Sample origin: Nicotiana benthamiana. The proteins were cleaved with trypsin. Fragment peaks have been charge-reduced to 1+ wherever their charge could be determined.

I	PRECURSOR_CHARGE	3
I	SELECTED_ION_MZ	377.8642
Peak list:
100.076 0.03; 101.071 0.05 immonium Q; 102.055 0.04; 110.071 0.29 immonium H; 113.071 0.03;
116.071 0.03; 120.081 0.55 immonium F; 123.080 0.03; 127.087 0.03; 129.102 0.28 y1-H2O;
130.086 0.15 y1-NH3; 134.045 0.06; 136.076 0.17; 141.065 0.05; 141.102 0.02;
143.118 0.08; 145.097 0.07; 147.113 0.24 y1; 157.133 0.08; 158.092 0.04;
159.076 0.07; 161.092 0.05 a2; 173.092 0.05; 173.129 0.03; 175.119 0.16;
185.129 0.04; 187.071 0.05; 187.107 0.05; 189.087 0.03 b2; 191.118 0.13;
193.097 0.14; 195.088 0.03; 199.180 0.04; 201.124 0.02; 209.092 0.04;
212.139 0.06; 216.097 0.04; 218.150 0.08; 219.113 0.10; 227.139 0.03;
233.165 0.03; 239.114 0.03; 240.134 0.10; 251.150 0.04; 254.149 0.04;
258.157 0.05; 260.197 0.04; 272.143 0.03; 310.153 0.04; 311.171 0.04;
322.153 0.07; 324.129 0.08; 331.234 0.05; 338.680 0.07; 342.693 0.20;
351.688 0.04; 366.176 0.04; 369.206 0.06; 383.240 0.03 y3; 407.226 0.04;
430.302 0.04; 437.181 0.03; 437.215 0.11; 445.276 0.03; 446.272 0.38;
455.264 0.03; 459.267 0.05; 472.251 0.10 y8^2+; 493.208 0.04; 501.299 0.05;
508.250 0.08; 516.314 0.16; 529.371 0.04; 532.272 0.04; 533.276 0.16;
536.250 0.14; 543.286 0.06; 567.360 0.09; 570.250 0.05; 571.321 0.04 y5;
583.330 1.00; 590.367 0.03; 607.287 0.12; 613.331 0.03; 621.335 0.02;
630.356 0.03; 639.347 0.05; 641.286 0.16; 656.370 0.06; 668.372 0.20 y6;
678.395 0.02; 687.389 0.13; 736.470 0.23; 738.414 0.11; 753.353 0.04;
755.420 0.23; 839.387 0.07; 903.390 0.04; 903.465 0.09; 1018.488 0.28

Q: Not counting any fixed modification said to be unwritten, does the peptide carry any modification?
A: No modifications to list.

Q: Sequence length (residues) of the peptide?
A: Residue count: 10.

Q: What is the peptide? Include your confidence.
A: {"TSQFPSTHVK": "98%"}

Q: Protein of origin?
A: non-specific serine/threonine protein kinase (LOC104230221, A0A1U7WVB7, Nicotiana sylvestris), residues 651 to 660 (other genes whose proteins hold it: 2).

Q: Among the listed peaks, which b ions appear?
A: b2.

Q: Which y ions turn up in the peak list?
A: y1, y3, y5, y6 and y8.